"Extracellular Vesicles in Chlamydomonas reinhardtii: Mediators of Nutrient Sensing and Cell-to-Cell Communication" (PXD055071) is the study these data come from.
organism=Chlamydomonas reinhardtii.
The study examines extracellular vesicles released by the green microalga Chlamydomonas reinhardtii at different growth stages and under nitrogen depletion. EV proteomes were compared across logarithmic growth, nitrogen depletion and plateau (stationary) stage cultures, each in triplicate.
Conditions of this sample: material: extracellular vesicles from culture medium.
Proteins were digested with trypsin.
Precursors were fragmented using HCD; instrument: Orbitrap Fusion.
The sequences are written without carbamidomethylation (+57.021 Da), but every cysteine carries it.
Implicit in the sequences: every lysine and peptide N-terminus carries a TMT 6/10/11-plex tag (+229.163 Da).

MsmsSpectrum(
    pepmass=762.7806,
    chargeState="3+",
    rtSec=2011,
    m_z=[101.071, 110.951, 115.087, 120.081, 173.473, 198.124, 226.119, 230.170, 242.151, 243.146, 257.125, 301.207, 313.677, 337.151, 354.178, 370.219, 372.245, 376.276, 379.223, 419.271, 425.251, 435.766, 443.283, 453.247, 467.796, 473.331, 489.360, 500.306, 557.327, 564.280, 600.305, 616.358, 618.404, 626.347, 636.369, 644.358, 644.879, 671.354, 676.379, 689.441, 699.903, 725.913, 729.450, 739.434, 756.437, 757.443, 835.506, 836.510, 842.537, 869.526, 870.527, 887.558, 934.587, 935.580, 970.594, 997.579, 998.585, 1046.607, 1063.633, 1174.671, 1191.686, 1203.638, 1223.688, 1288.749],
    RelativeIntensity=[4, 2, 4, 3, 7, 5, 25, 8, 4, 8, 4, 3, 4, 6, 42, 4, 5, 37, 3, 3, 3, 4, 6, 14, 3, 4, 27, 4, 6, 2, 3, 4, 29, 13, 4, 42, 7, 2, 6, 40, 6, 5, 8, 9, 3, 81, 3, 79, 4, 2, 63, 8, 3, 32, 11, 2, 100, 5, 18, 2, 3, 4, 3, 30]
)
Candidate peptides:
- AAAGGSLIQPQQVFAEIK, 0.99
Mods: only the fixed ones
Monoisotopic mass: 2285.3149 Da
Mass error: +2.2 ppm
Intensity explained: 89%
Neutral mass: 2285.320 Da
Assigned peaks:
998.59: b9
757.44: b7
836.51: y5
870.53: b8
644.36: b6
354.18: internal QPQ
689.44: y4
376.28: y1
935.58: y6
1288.75: y9
618.40: y3
489.36: y2
226.12: internal QP
1063.63: y7
453.25: internal PQQV
626.35: b6-H2O
970.59: a9
739.43: b7-H2O
729.45: a7
230.17: cleaved tag
644.88: y9++
443.28: b3
557.33: b5
699.90: y10-H2O++
1046.61: y7-NH3
372.25: b2
198.12: internal QP-CO
842.54: a8
242.15: internal IQ
636.37: y9-NH3++
101.07: immonium Q
257.13: internal QQ
500.31: b4
120.08: immonium F
1223.69: b11
1191.69: y8
301.21: b1
1174.67: y8-NH3
671.35: internal PQQVFA